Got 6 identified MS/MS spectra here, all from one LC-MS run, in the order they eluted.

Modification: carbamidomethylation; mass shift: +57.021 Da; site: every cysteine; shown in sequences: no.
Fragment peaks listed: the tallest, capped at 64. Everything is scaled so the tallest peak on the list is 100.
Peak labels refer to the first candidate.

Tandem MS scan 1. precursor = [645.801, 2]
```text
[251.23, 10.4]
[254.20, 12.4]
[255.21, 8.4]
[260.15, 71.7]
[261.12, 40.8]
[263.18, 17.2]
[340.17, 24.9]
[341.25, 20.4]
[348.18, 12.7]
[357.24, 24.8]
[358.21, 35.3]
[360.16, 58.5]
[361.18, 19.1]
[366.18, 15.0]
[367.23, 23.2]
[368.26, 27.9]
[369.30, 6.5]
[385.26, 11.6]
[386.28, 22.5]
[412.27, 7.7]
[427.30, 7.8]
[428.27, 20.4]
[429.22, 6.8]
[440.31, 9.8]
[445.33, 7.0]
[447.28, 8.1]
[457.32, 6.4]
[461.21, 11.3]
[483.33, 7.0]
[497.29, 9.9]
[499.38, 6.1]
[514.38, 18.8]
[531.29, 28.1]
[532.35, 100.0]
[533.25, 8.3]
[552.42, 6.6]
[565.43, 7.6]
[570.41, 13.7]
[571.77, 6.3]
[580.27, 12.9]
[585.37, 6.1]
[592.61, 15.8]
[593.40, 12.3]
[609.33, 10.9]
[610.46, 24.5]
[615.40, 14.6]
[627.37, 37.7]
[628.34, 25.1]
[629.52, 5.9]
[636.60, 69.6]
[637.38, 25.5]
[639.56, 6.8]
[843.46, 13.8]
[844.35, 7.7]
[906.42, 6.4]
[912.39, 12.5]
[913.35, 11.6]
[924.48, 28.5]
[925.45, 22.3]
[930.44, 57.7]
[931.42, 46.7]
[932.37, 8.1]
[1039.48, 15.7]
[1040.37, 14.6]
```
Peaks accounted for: 263.18 -> y2, 360.16 -> y3, 447.28 -> y4, 924.48 -> y8, 1039.48 -> y9, 251.23 -> b2, 366.18 -> b3, 843.46 -> b7, 930.44 -> b8, 906.42 -> y8-H2O, 348.18 -> b3-H2O, 445.33 -> b4-H2O, 912.39 -> b8-H2O, 636.60 -> prec-H2O^2, 361.18 -> y3 M+1, 844.35 -> b7 M+1
Peptide call: HLDPENHSPPF at M+1 (prob. 99%)
Monoisotopic mass: 1288.5836 Da
Residues whose order the peaks leave open: H1-L2, P4-H7, P10-F11

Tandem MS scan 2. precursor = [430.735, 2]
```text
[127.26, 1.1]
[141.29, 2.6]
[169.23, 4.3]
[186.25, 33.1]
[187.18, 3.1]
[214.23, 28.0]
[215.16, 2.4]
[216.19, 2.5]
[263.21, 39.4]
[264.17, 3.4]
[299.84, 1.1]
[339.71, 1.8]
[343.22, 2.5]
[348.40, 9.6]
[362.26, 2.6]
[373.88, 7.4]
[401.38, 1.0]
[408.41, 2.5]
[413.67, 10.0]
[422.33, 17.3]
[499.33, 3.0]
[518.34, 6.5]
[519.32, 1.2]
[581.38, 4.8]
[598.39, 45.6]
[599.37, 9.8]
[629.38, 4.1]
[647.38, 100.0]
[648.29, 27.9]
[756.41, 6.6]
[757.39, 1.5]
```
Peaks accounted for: 263.21 -> y2, 362.26 -> y3, 518.34 -> y4, 647.38 -> y5, 373.88 -> y6^2, 214.23 -> b2, 343.22 -> b3, 499.33 -> b4, 598.39 -> b5, 348.40 -> b6^2, 629.38 -> y5-H2O, 581.38 -> b5-NH3, 186.25 -> a2, 519.32 -> y4 M+1, 599.37 -> b5 M+1, 648.29 -> y5 M+1
Peptide call: NVERVPF (prob. 99%)
Monoisotopic mass: 859.4552 Da
Residues whose order the peaks leave open: none

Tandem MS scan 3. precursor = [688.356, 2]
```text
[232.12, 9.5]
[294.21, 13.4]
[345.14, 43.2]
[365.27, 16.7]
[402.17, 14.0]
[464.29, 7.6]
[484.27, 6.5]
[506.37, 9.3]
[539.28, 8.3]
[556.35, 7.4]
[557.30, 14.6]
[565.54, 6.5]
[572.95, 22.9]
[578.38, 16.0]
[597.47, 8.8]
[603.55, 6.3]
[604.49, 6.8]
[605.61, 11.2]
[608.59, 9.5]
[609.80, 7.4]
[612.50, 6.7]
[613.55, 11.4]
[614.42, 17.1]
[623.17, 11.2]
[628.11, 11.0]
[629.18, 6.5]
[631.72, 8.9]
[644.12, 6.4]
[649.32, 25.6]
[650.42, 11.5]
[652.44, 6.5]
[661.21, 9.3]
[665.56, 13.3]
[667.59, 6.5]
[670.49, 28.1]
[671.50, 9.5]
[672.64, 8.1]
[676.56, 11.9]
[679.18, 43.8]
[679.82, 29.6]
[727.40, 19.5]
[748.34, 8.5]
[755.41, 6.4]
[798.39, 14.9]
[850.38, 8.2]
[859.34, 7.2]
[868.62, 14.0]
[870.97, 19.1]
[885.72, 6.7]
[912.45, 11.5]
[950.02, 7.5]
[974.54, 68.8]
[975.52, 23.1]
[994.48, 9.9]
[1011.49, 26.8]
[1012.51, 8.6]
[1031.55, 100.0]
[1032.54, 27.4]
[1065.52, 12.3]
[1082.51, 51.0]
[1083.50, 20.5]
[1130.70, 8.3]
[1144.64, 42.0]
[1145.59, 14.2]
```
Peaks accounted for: 294.21 -> y2, 365.27 -> y3, 464.29 -> y4, 578.38 -> y5, 649.32 -> y6, 748.34 -> y7, 974.54 -> y9, 1031.55 -> y10, 1144.64 -> y11, 572.95 -> y11^2, 608.59 -> y12^2, 232.12 -> b2, 345.14 -> b3, 402.17 -> b4, 727.40 -> b7, 798.39 -> b8, 912.45 -> b9, 1011.49 -> b10, 1082.51 -> b11, 859.34 -> y8-H2O, 994.48 -> b10-NH3, 1065.52 -> b11-NH3, 679.18 -> prec-H2O^2, 650.42 -> y6 M+1, 975.52 -> y9 M+1, 1012.51 -> b10 M+1, 1032.54 -> y10 M+1, 1083.50 -> b11 M+1, 1145.59 -> y11 M+1
Peptide call: CALGPEVANVAKF (prob. 99%)
Monoisotopic mass: 1374.6966 Da
Residues whose order the peaks leave open: P5-E6, K12-F13

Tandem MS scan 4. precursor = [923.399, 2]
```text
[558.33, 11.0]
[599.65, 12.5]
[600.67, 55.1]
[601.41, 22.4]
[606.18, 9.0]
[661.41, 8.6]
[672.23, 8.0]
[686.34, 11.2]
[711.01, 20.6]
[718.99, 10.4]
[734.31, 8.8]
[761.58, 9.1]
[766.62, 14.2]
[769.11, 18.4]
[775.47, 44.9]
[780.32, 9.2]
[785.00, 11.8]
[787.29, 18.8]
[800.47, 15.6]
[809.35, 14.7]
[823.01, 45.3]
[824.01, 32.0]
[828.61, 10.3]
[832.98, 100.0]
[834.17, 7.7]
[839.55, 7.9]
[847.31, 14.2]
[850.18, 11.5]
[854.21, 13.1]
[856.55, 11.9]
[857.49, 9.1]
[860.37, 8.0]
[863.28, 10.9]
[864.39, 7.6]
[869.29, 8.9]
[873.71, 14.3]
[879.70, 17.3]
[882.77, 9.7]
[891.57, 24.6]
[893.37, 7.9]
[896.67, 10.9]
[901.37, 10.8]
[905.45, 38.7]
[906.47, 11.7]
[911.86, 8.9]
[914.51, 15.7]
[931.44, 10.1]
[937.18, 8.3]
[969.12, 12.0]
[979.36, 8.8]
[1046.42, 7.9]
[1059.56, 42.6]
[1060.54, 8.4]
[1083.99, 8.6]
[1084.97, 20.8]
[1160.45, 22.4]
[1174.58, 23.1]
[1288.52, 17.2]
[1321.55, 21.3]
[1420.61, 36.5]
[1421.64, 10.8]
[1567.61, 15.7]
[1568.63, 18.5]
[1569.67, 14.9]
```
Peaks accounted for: 672.23 -> y5, 787.29 -> y6, 1046.42 -> y8, 1160.45 -> y9, 1288.52 -> y10, 809.35 -> y13^2, 558.33 -> b5, 686.34 -> b6, 800.47 -> b7, 931.44 -> b8, 1059.56 -> b9, 1174.58 -> b10, 1321.55 -> b11, 1420.61 -> b12, 711.01 -> b12^2, 775.47 -> b13^2, 832.98 -> b14^2, 1060.54 -> b9 M+1, 1421.64 -> b12 M+1
Peptide call: LDSELKNMQDM(ox)VEDY (prob. 99%)
Monoisotopic mass: 1844.7808 Da
Residues whose order the peaks leave open: L1-D2, S3-L5

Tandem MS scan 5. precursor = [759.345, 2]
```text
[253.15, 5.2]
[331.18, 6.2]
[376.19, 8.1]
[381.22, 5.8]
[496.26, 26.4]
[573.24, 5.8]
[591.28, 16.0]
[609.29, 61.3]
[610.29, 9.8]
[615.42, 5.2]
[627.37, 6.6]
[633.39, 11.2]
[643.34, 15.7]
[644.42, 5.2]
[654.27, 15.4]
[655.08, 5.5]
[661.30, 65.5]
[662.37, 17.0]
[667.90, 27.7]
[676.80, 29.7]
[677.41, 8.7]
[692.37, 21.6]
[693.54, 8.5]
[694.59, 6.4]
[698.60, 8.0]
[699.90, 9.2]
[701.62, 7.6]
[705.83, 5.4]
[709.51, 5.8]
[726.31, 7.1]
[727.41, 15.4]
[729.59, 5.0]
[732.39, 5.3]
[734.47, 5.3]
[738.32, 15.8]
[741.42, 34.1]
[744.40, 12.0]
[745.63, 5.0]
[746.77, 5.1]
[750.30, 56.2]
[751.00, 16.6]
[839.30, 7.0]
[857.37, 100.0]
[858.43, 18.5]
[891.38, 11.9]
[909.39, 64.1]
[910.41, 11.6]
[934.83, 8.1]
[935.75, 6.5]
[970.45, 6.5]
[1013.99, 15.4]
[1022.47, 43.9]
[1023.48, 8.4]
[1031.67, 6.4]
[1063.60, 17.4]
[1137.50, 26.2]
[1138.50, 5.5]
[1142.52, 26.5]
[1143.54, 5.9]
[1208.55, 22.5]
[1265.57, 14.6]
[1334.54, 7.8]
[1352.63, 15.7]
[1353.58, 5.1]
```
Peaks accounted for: 253.15 -> y2, 381.22 -> y4, 496.26 -> y5, 609.29 -> y6, 857.37 -> y8, 970.45 -> y9, 1142.52 -> y11, 376.19 -> b3, 661.30 -> b6, 909.39 -> b8, 1022.47 -> b9, 1137.50 -> b10, 1208.55 -> b11, 1265.57 -> b12, 1352.63 -> b13, 591.28 -> y6-H2O, 738.32 -> y7-H2O, 839.30 -> y8-H2O, 643.34 -> b6-H2O, 744.40 -> b7-H2O, 891.38 -> b8-H2O, 1334.54 -> b13-H2O, 633.39 -> a6, 750.30 -> prec-H2O^2, 610.29 -> y6 M+1, 662.37 -> b6 M+1, 858.43 -> y8 M+1, 910.41 -> b8 M+1, 1023.48 -> b9 M+1, 1138.50 -> b10 M+1, 1143.54 -> y11 M+1, 1353.58 -> b13 M+1
Peptide call: VFEN(deam)GITM(ox)LDAGSF (prob. 95%)
Monoisotopic mass: 1516.6756 Da
Residues whose order the peaks leave open: V1-E3, N4-G5, T7-M8

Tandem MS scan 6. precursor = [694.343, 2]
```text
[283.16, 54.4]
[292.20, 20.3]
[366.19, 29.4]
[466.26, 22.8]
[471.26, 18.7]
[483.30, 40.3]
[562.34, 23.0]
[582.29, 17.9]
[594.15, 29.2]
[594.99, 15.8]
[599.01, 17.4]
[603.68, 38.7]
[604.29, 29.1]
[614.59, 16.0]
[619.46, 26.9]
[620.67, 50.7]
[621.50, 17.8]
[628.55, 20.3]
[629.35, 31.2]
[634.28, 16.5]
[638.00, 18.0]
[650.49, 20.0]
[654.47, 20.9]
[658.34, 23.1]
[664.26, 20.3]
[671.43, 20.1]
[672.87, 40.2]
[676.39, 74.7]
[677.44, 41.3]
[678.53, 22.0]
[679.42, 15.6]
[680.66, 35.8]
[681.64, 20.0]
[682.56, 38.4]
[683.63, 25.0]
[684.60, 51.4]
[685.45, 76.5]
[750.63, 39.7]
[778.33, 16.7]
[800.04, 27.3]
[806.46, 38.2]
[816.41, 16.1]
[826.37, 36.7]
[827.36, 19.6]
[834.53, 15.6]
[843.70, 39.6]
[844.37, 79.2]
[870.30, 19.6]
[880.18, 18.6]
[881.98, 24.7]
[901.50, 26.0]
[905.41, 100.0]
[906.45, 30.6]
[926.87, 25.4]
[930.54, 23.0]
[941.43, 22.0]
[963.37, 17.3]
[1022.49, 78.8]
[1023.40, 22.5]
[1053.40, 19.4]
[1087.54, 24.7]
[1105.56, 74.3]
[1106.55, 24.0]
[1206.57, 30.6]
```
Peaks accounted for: 283.16 -> y2, 483.30 -> y4, 582.29 -> y5, 826.37 -> y7, 1022.49 -> y9, 366.19 -> b3, 562.34 -> b5, 806.46 -> b7, 905.41 -> b8, 1105.56 -> b10, 1206.57 -> b11, 466.26 -> y4-NH3, 1087.54 -> b10-H2O, 685.45 -> prec-H2O^2, 827.36 -> y7 M+1, 906.45 -> b8 M+1, 1023.40 -> y9 M+1, 1106.55 -> b10 M+1
Peptide call: AFFPVDEVSITY (prob. 99%)
Monoisotopic mass: 1386.6707 Da
Residues whose order the peaks leave open: A1-F3, P4-V5, D6-E7, S9-I10

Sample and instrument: Sample from Homo sapiens. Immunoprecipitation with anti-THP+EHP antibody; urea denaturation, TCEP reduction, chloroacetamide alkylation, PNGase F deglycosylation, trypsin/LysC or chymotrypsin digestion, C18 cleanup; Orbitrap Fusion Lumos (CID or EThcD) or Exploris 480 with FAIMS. Sample conditions: method: Orbitrap Fusion Lumos, chymotrypsin digest, CID. The digesting enzyme was chymotrypsin. Fragmentation by CID. Fragment tolerance: 0.5 m/z.